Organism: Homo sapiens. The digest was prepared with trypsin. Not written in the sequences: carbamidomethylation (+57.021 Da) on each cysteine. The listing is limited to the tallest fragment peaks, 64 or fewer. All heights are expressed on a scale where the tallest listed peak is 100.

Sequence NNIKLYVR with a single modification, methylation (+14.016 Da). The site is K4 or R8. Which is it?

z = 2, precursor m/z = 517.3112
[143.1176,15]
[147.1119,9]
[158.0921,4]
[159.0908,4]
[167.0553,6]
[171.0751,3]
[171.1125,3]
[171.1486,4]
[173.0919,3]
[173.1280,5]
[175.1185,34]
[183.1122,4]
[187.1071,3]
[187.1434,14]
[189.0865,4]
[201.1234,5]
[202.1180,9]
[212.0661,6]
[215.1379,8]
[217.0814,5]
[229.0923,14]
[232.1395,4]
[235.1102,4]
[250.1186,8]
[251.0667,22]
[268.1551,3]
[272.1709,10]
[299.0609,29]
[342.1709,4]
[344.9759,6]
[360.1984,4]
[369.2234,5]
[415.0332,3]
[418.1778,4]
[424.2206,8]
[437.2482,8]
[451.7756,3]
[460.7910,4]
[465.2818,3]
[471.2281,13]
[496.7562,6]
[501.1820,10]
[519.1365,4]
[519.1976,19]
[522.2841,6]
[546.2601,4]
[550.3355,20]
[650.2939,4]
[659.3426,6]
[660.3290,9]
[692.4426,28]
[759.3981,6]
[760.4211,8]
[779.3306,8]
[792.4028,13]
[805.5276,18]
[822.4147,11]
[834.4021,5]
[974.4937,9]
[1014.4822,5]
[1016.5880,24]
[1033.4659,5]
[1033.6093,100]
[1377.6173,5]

The signal assigned to y1 at 175.1185, y3 at 437.2482 and y4 at 550.3355 is compatible with K4 and not with R8. The site is K4, and the peptide is written NNIK[+14.0157]LYVR.

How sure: 90%
Peaks accounted for: 175.1185 y1, 437.2482 y3, 550.3355 y4, 692.4426 y5, 805.5276 y6, 229.0923 b2, 342.1709 b3, 158.0921 y1-NH3, 451.7756 y7-NH3^2, 212.0661 b2-NH3, 1033.6093 parent